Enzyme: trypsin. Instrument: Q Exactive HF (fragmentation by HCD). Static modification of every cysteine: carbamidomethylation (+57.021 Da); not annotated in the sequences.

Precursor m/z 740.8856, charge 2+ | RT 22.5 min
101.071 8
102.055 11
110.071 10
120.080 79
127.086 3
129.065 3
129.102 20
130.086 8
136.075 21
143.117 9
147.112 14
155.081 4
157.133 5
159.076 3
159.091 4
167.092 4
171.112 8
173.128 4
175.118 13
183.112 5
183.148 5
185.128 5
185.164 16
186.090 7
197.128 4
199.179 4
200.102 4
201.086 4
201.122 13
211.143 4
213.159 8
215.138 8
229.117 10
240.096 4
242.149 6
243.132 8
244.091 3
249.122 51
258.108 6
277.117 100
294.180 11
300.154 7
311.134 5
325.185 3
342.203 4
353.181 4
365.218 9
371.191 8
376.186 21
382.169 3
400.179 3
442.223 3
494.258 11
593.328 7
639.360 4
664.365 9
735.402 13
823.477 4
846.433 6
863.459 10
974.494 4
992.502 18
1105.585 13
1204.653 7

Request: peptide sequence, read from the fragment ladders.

The uncharged mass of the precursor at m/z 740.8856 (2+) is 1479.757 Da.

In the y series, reading runs from the C-terminus and begins at water plus a proton (19.018):
y1 147.112: +128.094 = K
y2 294.180: +147.068 = F
y3 365.218: +71.038 = A
y4 494.258: +129.040 = E
y5 593.328: +99.070 = V
y6 664.365: +71.037 = A
y7 735.402: +71.037 = A
y8 863.459: +128.057 = Q
y9 992.502: +129.043 = E
y10 1105.585: +113.083 = L/I
y11 1204.653: +99.068 = V
Interval from the last y ion to the full peptide (MH+): 276.11 = a gap consistent with E + F

The b-ion series, read from the N-terminus, with a start of 1.007 (one proton):
b2 277.117: +276.110 = a gap consistent with E + F
b3 376.186: +99.069 = V

Partial sequence: (276.110 Da)VLEQAAVEAFK. Read L as L or I.

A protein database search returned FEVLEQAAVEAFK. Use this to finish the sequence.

276.110: FE, 276.111 by calculation
The peptide's calculated mass is 1479.761 Da.

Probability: 99%
Peak identities: 147.11 -> y1, 294.18 -> y2, 365.22 -> y3, 494.26 -> y4, 593.33 -> y5, 664.37 -> y6, 735.40 -> y7, 863.46 -> y8, 992.50 -> y9, 1105.59 -> y10, 1204.65 -> y11, 277.12 -> b2, 376.19 -> b3, 129.10 -> y1-H2O, 130.09 -> y1-NH3, 846.43 -> y8-NH3, 974.49 -> y9-H2O, 249.12 -> a2, 143.12 -> internal-AV-CO, 171.11 -> internal-AV, 185.16 -> internal-VL-CO, 200.10 -> internal-QA, 201.09 -> internal-EA, 201.12 -> internal-EV-CO, 213.16 -> internal-VL, 215.14 -> internal-LE-CO, 229.12 -> internal-EV, 240.10 -> internal-EQ-H2O, 242.15 -> internal-AAV, 243.13 -> internal-LE, 258.11 -> internal-EQ, 300.15 -> internal-AVE, 342.20 -> internal-EVL, 353.18 -> internal-LEQ-H2O, 371.19 -> internal-LEQ, 400.18 -> internal-EQAA, 101.07 -> Q immonium, 102.06 -> E immonium, 120.08 -> F immonium